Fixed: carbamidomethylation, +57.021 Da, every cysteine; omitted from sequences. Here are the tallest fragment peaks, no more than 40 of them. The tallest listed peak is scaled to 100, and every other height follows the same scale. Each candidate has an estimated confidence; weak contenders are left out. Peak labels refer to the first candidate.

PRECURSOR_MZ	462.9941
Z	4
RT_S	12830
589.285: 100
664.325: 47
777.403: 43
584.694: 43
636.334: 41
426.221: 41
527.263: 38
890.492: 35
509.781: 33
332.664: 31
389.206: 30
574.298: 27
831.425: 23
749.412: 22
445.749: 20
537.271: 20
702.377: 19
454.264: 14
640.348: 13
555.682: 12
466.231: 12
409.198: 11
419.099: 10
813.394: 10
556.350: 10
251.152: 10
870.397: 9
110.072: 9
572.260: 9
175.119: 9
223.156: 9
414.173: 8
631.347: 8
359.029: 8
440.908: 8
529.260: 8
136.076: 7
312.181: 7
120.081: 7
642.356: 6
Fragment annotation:
  175.119 y_1+
  312.181 y_2+
  426.221 y_3+
  589.285 y_4+
  702.377 y_5+
  831.425 y_6+
  251.152 b_2+
  527.263 b_4+
  664.325 b_5+
  332.664 b_5++
  777.403 b_6+
  389.206 b_6++
  890.492 b_7+
  445.749 b_7++
  509.781 b_8++
  574.298 b_9++
  409.198 y_3-NH3+
  572.260 y_4-NH3+
  813.394 y_6-H2O+
  223.156 a_2+
  749.412 a_6+
  110.072 immonium H
  120.081 immonium F
  136.076 immonium Y
Possible sequences:
1) HIFEHLLQEIYNHR [99%]
Modifications: none | Calculated monoisotopic mass: 1847.9431 Da | Bond coverage: 11 of 13 | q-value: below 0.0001 | From protein: Rab 11b, putative (BN1205_011530, A0A0F7UVJ8) | Residues: 168-181 | Measured neutral mass: 1847.947 Da | Stretches of unproven order: H1-I2, F3-E4

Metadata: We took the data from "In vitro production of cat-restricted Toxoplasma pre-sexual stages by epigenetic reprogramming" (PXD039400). The study's record names Homo sapiens and Toxoplasma gondii RH. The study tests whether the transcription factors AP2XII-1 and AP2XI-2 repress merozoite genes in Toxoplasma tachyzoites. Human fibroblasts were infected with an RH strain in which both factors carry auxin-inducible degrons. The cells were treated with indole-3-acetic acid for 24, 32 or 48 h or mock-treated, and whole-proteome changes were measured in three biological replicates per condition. Conditions of this sample: strain: RH AP2XII-1 mAID / AP2XI-2 mAID; material: infected human foreskin fibroblast cells; genotype: AP2XII-1 and AP2XI-2 conditional double knockdown (auxin-inducible degron); treatment: indole-3-acetic acid (AP2 depletion); time: 48 h; medium: DMEM with 10% fetal bovine serum. Proteins were proteolysed with trypsin. Analysis was carried out on Q Exactive HF.